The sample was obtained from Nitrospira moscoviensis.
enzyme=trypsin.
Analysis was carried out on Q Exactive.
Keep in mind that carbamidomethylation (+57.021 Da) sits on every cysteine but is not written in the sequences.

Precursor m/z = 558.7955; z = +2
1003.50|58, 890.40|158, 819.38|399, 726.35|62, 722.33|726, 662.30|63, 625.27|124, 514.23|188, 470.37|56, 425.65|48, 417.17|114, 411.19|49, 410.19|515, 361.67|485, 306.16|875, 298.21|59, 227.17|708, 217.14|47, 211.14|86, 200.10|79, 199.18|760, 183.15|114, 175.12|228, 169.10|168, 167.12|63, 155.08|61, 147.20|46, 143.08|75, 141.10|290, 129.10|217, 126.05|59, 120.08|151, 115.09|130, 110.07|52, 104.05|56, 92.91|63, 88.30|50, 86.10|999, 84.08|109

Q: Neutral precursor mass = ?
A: It is 1115.576 Da, since (m/z − 1.00728) × 2 gives that value.

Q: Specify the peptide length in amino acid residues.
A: The peptide is 10 residues long.

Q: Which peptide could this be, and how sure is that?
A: {"LLAPPGFDMR": 0.99}

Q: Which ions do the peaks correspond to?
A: 86.10 = imm. L/I | 104.05 = imm. M | 120.08 = imm. F | 141.10 = internal-AP-CO | 155.08 = internal-PG | 169.10 = internal-AP | 175.12 = y1 | 199.18 = a2 | 227.17 = b2 | 298.21 = b3 | 306.16 = y2 | 361.67 = y6 2+ | 410.19 = y7 2+ | 417.17 = internal-PGFD | 514.23 = internal-PPGFD | 625.27 = y5 | 722.33 = y6 | 819.38 = y7 | 1003.50 = y9

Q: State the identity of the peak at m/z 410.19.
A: The signal at m/z 410.19 is annotated y7 2+: the last 7 residues (PPGFDMR), charge 2+.

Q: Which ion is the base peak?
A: m/z 86.10 is identified as imm. L/I, representing the immonium ion of leucine or isoleucine.

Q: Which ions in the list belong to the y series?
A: y1, y2, y5, y6, y7 and y9.

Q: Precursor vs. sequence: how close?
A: The m/z calculates to 558.7972, so the error is -3.0 ppm.